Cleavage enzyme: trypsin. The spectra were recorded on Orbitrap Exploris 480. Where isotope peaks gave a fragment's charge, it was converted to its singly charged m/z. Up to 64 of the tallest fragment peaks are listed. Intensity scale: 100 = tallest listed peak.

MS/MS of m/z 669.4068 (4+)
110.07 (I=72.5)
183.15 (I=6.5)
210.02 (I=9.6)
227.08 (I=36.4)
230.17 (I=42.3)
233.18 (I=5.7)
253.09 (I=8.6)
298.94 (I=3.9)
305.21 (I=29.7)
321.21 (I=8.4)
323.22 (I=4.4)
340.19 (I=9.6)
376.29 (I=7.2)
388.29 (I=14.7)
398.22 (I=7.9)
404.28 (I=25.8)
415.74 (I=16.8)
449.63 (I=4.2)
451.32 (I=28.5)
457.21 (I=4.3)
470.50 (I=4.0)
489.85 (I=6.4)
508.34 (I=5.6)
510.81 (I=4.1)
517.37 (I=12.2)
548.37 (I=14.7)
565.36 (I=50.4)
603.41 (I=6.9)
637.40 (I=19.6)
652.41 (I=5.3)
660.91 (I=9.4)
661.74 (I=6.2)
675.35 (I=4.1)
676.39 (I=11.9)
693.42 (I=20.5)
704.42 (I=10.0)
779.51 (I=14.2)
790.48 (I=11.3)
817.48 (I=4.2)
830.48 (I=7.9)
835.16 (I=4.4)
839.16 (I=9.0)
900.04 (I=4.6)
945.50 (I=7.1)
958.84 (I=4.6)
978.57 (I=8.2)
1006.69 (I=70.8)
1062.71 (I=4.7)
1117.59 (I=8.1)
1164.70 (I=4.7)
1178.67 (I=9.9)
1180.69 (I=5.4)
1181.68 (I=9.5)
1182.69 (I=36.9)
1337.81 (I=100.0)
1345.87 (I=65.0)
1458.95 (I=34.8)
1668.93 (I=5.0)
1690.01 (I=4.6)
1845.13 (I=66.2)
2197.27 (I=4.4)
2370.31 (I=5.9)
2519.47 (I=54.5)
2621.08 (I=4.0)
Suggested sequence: [TMTpro]-VLGK[TMTpro]PIELVTADHQNK[TMTpro] - 99%
Calculated mass: 2673.5999 Da | Mass error: -0.7 ppm | Explained intensity: 52% | Bonds covered: 11 of 15 | Residues the ladder does not order: G3-K4, P5-E7, T10-A11
Ion assignments: imm H (110.07) | int. DH (253.09) | whole tag (305.21) | int. PIE (340.19) | a1 (376.29) | b1 (404.28) | y4++ (415.74) | y1 (451.32) | b2 (517.37) | y2 (565.36) | int. LGK[TMTpro] (603.41) | y3-NH3 (676.39) | y3 (693.42) | b9++ (779.51) | y4 (830.48) | y5 (945.50) | b4 (1006.69) | y7 (1117.59) | b7 (1345.87) | b8 (1458.95) | b12 (1845.13)